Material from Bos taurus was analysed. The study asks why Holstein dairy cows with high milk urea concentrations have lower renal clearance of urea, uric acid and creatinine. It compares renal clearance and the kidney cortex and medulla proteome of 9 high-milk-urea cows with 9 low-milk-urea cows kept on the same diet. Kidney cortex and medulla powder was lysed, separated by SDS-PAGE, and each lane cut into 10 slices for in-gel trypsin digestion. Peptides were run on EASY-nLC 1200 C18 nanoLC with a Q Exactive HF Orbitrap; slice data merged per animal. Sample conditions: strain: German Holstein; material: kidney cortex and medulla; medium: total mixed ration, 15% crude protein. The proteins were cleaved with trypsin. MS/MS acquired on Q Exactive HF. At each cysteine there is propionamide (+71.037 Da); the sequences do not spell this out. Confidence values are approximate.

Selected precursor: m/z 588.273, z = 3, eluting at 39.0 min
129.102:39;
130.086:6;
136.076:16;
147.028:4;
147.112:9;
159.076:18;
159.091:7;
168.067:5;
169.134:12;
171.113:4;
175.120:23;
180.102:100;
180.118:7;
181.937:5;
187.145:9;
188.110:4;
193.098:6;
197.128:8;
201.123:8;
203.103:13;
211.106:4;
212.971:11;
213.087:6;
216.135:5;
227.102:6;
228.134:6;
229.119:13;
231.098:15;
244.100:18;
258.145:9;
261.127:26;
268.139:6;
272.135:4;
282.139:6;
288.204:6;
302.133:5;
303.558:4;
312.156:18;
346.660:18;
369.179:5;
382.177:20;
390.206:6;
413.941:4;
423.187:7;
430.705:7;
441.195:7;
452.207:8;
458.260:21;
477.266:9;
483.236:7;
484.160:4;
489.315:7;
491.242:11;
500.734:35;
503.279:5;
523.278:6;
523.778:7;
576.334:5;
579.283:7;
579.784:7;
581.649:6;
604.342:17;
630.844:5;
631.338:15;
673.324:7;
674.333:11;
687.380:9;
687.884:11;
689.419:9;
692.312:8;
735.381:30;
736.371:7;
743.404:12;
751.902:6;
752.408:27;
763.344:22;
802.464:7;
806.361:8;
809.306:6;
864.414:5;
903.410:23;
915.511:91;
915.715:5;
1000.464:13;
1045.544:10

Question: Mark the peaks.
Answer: 175.120 (y1 +R) | 491.242 (y5) | 806.361 (y7 +WE) | 903.410 (y8 +P) | 452.207 (y8 2+) | 1000.464 (y9 +P) | 500.734 (y9 2+) | 272.135 (b2 +DR) | 282.139 (b5 2+ +PGH) | 692.312 (b6 +E) | 346.660 (b6 2+) | 763.344 (b7 +A) | 382.177 (b7 2+) | 430.705 (b8 2+ +P) | 302.133 (y6-NH3 2+) | 159.091 (imm W)

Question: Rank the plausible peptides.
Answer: DRPGHEAPPWEGAGMR
Probability correct: 99%
Probable co-eluting peptide: LM[Oxidation]PEIVATASK/2 at m/z 588.32, with 147.112 (y1) | 261.127 (b2) | 477.266 (y5) | 576.334 (y6) | 689.419 (y7) | 915.511 (y9)